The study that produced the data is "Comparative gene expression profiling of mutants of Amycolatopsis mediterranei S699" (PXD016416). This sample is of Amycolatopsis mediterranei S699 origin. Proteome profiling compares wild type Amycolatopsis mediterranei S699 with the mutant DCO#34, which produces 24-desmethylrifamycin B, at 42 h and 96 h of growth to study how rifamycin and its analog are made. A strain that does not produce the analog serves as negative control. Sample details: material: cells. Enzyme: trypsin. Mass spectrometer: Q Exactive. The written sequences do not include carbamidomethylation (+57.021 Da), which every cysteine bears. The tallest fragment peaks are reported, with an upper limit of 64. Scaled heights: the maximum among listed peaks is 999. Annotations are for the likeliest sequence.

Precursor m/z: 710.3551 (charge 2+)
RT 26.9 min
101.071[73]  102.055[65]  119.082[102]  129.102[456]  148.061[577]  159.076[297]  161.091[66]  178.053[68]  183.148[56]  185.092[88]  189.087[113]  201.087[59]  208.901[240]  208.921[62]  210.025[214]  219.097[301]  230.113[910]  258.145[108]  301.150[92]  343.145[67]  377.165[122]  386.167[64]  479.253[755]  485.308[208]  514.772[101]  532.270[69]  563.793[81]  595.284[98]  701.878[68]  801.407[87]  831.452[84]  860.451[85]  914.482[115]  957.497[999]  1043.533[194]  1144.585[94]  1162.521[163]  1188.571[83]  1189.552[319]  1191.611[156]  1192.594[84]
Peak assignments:
230.113	int(TGA)
148.061	y1
219.097	y2
1043.533	b11
377.165	y4
914.482	b10
189.087	b2
1144.585	b12
801.407	b9
563.793	b12-18^2
532.270	b6
161.091	a2
102.055	imm(E)
386.167	b5-18
201.087	y2-18
Suggested sequence: STGGTKPATLETGAE
Confidence: 99%
PTMs: none
Molecular formula: C58H98N16O25
Precursor mass error: +4.7 ppm
Bonds covered: 8 of 14
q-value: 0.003
Source protein: Elongation factor P (efp, A0A9R0NVF0)
Position in protein: 145-159
Cleavage: one end was not made by the enzyme
Order not shown by the fragments: S1-T2, G3-K6, P7-T9